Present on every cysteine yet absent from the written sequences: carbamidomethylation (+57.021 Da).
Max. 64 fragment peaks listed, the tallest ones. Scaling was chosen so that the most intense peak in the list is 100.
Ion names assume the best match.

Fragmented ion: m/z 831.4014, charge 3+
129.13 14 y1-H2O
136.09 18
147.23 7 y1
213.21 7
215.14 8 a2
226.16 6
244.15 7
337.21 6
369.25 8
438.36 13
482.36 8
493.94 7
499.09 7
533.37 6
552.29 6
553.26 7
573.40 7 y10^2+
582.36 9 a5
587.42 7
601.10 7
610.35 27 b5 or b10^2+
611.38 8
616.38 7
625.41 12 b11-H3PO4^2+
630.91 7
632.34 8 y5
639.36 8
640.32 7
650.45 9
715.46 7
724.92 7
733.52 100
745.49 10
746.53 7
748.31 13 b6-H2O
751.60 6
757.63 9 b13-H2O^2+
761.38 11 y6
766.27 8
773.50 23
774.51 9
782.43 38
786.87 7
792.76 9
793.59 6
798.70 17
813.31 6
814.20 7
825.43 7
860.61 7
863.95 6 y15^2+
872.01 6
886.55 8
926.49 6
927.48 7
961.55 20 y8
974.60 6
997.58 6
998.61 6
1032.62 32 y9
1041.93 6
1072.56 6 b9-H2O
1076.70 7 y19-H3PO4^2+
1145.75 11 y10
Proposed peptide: ELS(ph)AERPLNEQIAEAEEDKIK
Probability correct: 99%
Mods: phosphorylation on S3
Elemental formula: C102H171N28O42P
Explained intensity: 29%
Cleavages seen: 7 of 20
Residues the ladder does not order: E1-R6, P7-Q11, E14-A15, E17-I20

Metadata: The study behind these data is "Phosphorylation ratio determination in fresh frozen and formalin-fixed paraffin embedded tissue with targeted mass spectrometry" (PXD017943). Organism(s): Homo sapiens. Experimental condition: material: fresh frozen brain tissue; clinical group: glioblastoma multiforme. The instrument was Orbitrap Fusion Lumos. Fragment masses are of low resolution, good to about 0.5 m/z.